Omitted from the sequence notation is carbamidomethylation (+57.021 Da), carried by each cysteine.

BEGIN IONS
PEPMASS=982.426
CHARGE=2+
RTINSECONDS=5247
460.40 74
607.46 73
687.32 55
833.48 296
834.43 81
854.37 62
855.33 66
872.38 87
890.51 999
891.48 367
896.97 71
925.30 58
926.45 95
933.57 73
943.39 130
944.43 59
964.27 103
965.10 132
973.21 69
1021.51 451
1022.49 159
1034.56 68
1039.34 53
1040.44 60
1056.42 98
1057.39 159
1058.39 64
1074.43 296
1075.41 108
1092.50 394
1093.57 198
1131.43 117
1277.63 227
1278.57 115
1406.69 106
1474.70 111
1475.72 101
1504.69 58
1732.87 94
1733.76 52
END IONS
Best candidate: GNEEQEGQAMGPEFDIGR (very high, 99%)
Chemical formula: C80H122N24O32S | Theoretical neutral mass: 1962.8378 Da | Matched intensity: 87% | Backbone bonds with an ion: 10 of 17 | Neutral mass: 1962.837 Da | Stretches of unproven order: G1-N2, E3-Q5, G7-Q8, P12-E13, D15-I16, G17-R18
Fragment ions: {"460.40": "y4", "607.46": "y5", "833.48": "y7", "890.51": "y8", "1021.51": "y9", "1092.50": "y10", "1277.63": "y12", "1406.69": "y13", "896.97": "y16(2+)", "687.32": "b6", "872.38": "b8", "943.39": "b9", "1074.43": "b10", "1131.43": "b11", "1504.69": "b14", "1732.87": "b16", "854.37": "b8-H2O", "855.33": "b8-NH3", "925.30": "b9-H2O", "926.45": "b9-NH3", "1056.42": "b10-H2O", "1057.39": "b10-NH3", "834.43": "y7 iso1", "891.48": "y8 iso1", "944.43": "b9 iso1", "1022.49": "y9 iso1", "1058.39": "b10-NH3 iso1", "1075.41": "b10 iso1", "1093.57": "y10 iso1", "1278.57": "y12 iso1", "1733.76": "b16 iso1"}

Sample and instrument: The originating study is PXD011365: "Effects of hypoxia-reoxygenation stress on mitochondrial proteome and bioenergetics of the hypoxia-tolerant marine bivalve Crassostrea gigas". The material is from Magallana gigas. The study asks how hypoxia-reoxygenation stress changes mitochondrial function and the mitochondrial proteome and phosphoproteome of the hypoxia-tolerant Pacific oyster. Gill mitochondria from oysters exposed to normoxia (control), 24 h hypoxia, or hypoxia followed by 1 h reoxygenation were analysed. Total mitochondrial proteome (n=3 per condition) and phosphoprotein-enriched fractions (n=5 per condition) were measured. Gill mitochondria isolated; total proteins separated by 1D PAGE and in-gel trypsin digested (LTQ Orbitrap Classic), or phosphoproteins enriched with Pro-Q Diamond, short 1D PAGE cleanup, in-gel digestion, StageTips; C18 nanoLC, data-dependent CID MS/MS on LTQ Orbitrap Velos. Sample conditions: material: gill mitochondria; extract: phosphoprotein-enriched mitochondrial proteins. Proteolysis: trypsin. Dissociation method: CID. MS2 resolution: low (0.5 m/z tolerance).